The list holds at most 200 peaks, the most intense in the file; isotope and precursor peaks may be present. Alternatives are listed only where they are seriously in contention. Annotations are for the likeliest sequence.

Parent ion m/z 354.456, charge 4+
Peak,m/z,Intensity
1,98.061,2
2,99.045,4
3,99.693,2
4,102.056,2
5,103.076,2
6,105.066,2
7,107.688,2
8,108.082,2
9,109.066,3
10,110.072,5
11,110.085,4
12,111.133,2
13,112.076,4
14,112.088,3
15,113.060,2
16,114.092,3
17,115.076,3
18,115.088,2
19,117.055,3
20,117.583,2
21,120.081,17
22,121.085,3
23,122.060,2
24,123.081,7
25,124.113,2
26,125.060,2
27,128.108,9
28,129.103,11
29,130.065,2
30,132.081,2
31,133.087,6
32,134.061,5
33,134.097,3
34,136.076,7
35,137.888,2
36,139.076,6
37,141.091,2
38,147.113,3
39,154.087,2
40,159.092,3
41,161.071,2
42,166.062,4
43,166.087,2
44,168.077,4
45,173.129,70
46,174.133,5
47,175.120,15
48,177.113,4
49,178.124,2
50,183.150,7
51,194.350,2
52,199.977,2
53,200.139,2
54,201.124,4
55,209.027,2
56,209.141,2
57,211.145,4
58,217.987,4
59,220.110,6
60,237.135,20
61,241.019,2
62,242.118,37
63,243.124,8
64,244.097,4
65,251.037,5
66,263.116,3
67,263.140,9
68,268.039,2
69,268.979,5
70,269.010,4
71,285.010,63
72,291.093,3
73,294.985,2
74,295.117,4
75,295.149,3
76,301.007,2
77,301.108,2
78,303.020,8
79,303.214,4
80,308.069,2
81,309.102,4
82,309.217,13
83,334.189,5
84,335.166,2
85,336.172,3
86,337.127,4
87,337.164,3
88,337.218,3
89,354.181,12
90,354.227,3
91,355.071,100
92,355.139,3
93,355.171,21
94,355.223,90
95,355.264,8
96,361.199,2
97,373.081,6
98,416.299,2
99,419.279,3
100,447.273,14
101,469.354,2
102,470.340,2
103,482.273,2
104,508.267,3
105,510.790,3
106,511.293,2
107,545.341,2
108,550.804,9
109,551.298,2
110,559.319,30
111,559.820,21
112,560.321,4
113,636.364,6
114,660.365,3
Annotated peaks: 112.088 [imm. R-NH3]; 120.081 [imm. F]; 121.085 [imm. F iso1]; 159.092 [imm. W]; 173.129 [a2]; 174.133 [a2 iso1]; 175.120 [y1]; 201.124 [b2]; 361.199 [y2]; 482.273 [PLRD internal]; 508.267 [y3]; 510.790 [y7^2]; 511.293 [y7^2 iso1]; 550.804 [y8-NH3^2]; 559.319 [y8^2]; 559.820 [y8^2 iso1]; 560.321 [y8^2 iso2]; 636.364 [y4]
Suggested sequence: SIPPLRDKFWR
Match confidence: firm, 99%
Cleavages seen: 7 of 10 | Source protein: succinate dehydrogenase (sdhA, A0A0K2GJI6) | Residues: 528-538 | Organism: Nitrospira moscoviensis | Precursor neutral mass: 1413.795 Da | Stretches of unproven order: S1-I2, L5-D7

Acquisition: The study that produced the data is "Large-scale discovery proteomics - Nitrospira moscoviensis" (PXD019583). The biological source of the sample is Nitrospira moscoviensis. Protease: trypsin. Measured on Q Exactive.